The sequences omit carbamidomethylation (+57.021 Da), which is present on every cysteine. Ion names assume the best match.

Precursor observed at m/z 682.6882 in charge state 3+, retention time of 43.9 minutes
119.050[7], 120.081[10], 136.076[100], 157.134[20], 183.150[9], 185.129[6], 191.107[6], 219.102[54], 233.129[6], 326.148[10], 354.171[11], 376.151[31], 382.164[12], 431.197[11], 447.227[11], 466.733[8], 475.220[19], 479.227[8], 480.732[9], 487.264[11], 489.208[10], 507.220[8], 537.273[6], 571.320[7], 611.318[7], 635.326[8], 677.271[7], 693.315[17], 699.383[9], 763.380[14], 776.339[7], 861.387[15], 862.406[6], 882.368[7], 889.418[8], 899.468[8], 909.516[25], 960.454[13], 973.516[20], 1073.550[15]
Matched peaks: y5 635.33; y6 763.38; y8 973.52; y8++ 487.26; b2 185.13; b8 861.39; b8++ 431.20; b9 960.45; b9++ 480.73; b10 1073.55; b10++ 537.27; y5-CH4SO 571.32; y6-CH4SO 699.38; y8-CH4SO 909.52; a2 157.13
Sequence: AIGTEHDHVLPLQELAM(ox)R, 0.90
Mods: oxidation on M17
Formula: C88H144N26O28S
Precursor mass error: +3.1 ppm
Matched intensity: 33%
Backbone bonds with an ion: 6 of 17
Organism: Homo sapiens
Neutral mass: 2045.043 Da

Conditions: Species sampled: Homo sapiens. The protein sample was treated with trypsin for digestion. The technique used to fragment the peptides was HCD.